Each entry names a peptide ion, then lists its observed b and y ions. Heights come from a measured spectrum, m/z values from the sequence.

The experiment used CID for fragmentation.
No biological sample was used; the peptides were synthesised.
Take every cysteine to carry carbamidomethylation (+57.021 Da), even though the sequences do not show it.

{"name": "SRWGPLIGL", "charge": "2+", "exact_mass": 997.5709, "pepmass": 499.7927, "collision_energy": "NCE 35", "mz": [189.123, 244.124, 244.140, 302.207, 349.193, 405.735, 415.292, 430.220, 434.245, 456.277, 487.241, 512.344, 569.366, 584.294, 697.378, 755.445, 810.462, 867.484, 911.546], "RelativeIntensity": [0.42, 0.08, 0.08, 0.19, 0.02, 0.43, 0.01, 0.03, 0.49, 0.02, 0.08, 0.07, 0.03, 0.01, 0.32, 0.14, 1.00, 0.09, 0.01], "ann": ["y2", "b4++", "b2", "y3", "b6++", "b7++", "y4", "b3", "b8++", "y8++", "b4", "y5", "y6", "b5", "b6", "y7", "b7", "b8", "y8"]}

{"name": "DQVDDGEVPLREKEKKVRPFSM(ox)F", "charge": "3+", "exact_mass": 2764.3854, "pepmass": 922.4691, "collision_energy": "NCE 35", "mz": [313.122, 343.161, 400.154, 450.226, 458.188, 514.273, 547.222, 573.215, 578.321, 630.237, 642.842, 644.275, 677.318, 706.890, 741.365, 759.279, 771.411, 800.376, 805.886, 849.461, 858.348, 869.934, 899.444, 954.530, 955.400, 983.516, 1004.064, 1027.539, 1061.566, 1068.585, 1155.634, 1183.627, 1224.585, 1284.677, 1325.687, 1353.628, 1412.772, 1481.723, 1541.814, 1610.766, 1738.861], "RelativeIntensity": [0.01, 0.08, 0.03, 0.01, 0.09, 0.03, 0.03, 0.14, 0.14, 0.03, 0.04, 0.15, 0.03, 0.21, 0.08, 0.11, 0.12, 0.17, 0.26, 0.07, 0.17, 0.36, 0.30, 1.00, 0.45, 0.08, 0.60, 0.30, 0.36, 0.12, 0.81, 0.08, 0.03, 0.10, 0.01, 0.10, 0.01, 0.05, 0.01, 0.05, 0.01], "ann": ["y2", "b3", "y3", "y7++", "b4", "y8++", "y4", "b5", "y9++", "b6", "y10++", "y5", "b12++", "y11++", "b13++", "b7", "y12++", "y6", "b14++", "y13++", "b8", "b15++", "y7", "y15++", "b9", "b17++", "y16++", "y8", "b18++", "y17++", "y9", "b20++", "b11", "y10", "y22++", "b12", "y11", "b13", "y12", "b14", "b15"]}

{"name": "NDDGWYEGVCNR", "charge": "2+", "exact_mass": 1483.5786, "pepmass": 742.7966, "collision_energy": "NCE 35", "mz": [230.077, 289.162, 345.104, 402.126, 449.193, 449.198, 542.237, 548.261, 588.205, 605.282, 628.262, 685.775, 734.325, 751.268, 880.311, 897.388, 937.332, 1036.401, 1083.468, 1140.489, 1196.431, 1255.516, 1310.474, 1370.543], "RelativeIntensity": [0.02, 0.03, 0.03, 0.04, 0.57, 0.57, 0.04, 0.08, 0.28, 0.66, 0.06, 0.04, 0.64, 0.04, 0.19, 1.00, 0.02, 0.20, 0.11, 0.16, 0.03, 0.10, 0.02, 0.01], "ann": ["b2", "y2", "b3", "b4", "y3", "y7++", "y8++", "y4", "b5", "y5", "y10++", "y11++", "y6", "b6", "b7", "y7", "b8", "b9", "y8", "y9", "b10", "y10", "b11", "y11"]}

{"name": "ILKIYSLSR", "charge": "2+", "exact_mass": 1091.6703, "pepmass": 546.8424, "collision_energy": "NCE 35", "mz": [175.119, 227.175, 262.151, 313.169, 316.213, 355.270, 375.235, 416.271, 433.758, 462.267, 468.354, 490.300, 625.330, 631.418, 718.450, 738.414, 831.534, 866.509, 918.566, 979.594], "RelativeIntensity": [0.01, 0.07, 0.02, 0.01, 0.01, 0.13, 0.04, 0.02, 1.00, 0.14, 0.41, 0.22, 0.90, 0.06, 0.02, 0.78, 0.04, 0.33, 0.01, 0.01], "ann": ["y1", "b2", "y2", "y5++", "b5++", "b3", "y3", "b7++", "y7++", "y4", "b4", "y8++", "y5", "b5", "b6", "y6", "b7", "y7", "b8", "y8"]}